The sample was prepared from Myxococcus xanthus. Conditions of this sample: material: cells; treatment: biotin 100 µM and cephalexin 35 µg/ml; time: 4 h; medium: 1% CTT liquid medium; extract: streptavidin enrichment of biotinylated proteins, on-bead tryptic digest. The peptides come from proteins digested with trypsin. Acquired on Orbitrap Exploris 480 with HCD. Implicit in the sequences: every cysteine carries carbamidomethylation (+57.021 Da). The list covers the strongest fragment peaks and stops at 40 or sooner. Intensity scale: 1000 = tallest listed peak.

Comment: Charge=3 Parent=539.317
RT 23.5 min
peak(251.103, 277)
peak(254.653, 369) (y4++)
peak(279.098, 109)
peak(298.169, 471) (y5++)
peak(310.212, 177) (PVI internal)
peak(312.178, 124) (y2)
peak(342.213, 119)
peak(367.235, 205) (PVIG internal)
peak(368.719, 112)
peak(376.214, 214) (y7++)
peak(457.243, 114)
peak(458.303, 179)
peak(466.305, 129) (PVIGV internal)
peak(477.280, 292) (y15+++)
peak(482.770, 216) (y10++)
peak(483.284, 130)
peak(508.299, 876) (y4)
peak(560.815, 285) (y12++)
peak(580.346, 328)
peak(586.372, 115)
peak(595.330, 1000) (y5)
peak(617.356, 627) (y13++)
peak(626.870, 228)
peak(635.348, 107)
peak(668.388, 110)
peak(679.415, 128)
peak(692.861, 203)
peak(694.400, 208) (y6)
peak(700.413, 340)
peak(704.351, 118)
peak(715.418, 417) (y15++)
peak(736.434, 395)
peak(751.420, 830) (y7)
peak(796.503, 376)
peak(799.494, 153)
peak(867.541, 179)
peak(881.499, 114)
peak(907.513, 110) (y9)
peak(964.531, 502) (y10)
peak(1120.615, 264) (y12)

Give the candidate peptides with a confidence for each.
SVPVIGVGGVGVSPVHR
Certainty: probable